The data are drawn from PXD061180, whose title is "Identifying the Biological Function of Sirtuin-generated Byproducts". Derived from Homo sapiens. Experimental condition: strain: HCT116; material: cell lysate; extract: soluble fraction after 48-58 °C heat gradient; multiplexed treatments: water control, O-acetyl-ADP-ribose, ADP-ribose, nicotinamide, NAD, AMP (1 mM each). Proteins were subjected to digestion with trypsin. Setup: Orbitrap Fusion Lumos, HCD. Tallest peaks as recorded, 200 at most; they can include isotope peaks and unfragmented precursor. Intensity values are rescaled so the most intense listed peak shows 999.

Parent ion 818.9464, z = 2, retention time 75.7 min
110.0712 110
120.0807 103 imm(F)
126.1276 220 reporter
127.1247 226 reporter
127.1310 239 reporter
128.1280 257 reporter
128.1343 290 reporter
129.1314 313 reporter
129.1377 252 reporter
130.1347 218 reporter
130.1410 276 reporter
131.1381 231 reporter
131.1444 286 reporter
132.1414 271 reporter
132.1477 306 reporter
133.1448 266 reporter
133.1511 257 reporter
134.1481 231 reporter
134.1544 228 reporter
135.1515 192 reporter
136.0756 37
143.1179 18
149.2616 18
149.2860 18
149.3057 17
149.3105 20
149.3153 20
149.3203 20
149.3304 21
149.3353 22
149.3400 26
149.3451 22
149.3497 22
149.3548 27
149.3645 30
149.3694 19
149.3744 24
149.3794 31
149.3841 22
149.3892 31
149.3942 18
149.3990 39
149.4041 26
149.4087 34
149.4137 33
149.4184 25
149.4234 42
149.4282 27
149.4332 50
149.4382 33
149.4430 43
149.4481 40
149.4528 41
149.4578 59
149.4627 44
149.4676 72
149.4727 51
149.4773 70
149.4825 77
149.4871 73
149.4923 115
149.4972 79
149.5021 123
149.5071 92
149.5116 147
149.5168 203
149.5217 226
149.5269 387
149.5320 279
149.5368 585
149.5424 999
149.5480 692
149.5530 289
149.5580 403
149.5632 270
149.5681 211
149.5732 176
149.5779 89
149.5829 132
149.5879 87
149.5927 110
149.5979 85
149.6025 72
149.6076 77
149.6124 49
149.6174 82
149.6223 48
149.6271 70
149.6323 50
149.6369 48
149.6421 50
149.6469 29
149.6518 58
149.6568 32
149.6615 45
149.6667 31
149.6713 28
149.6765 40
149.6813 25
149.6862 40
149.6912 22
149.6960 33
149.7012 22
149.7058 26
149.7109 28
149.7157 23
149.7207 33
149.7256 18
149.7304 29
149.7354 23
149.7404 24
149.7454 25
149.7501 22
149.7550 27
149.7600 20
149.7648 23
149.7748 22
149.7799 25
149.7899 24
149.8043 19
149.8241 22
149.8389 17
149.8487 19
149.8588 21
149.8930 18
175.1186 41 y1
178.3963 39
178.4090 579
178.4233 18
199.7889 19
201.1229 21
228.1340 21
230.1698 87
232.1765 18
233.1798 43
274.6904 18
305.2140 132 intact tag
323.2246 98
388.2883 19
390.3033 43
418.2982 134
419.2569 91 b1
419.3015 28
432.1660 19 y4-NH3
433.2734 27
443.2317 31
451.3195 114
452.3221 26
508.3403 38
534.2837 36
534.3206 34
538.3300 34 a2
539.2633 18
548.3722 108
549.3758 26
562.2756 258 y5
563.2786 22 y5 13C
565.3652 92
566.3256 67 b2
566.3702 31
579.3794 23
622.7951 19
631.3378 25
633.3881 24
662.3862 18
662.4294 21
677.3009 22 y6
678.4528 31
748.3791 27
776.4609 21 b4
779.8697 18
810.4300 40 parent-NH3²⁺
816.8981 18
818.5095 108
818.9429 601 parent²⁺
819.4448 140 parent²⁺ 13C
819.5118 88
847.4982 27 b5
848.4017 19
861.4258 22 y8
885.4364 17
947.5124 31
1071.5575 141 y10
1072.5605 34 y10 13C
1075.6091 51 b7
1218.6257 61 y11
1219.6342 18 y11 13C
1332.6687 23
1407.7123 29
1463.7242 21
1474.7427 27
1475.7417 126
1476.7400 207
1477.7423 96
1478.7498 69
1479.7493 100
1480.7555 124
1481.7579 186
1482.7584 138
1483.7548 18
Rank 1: (+304.21)-NFPLALDLGC(+57.02)GR
Conf.: 90%
Also possible: nothing close
Calculated mass: 1635.8728 Da
Precursor mass error: +3.4 ppm
Share of listed intensity explained: 35%
Bonds covered: 7 of 11
Protein: Arginine-hydroxylase NDUFAF5, mitochondrial (NDUFAF5, Q5TEU4)
Protein positions: 89-100
Protein's organism: Homo sapiens
Measured neutral mass: 1635.878 Da